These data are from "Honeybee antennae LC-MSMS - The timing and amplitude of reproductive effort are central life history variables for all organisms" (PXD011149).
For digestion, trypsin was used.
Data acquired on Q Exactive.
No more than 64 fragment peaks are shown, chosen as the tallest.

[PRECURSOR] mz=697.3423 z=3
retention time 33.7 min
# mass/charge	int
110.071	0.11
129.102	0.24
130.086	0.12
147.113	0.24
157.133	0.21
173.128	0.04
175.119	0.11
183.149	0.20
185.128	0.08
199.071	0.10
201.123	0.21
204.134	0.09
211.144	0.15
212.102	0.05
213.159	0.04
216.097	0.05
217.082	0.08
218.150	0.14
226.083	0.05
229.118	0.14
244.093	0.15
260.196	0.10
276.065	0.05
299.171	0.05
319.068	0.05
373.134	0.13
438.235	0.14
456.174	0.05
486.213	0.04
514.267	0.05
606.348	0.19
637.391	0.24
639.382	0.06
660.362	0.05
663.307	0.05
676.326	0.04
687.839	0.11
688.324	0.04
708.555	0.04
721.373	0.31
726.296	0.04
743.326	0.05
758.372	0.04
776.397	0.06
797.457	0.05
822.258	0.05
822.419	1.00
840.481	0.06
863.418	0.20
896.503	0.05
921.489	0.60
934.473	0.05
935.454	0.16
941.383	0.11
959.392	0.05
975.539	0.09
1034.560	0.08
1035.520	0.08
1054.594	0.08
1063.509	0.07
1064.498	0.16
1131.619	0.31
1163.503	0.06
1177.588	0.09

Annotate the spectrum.
147.113 → y1 +K
218.150 → y2 +A
606.348 → y6
721.373 → y7 +D
822.419 → y8 +T
921.489 → y9 +V
1131.619 → y11 +PL
185.128 → b2 +AI
299.171 → b3 +N
743.326 → b7
959.392 → b9 +SE
129.102 → y1-18
130.086 → y1-17
201.123 → y2-17
758.372 → y15-18^2+
726.296 → b7-17
941.383 → b9-18
157.133 → a2
183.149 → int. PL-28
199.071 → int. ES-18
211.144 → int. PL
213.159 → int. LV
216.097 → int. NE-28
217.082 → int. ES
226.083 → int. NE-18
244.093 → int. NE
373.134 → int. NEE

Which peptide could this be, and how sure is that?
AINEEGESEPLVTDSSTIAK
Probability: 0.99
Other contenders: none found

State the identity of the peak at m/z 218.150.
The signal at m/z 218.150 is annotated y2: the last 2 residues (AK), charge 1+.

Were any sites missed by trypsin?
Zero.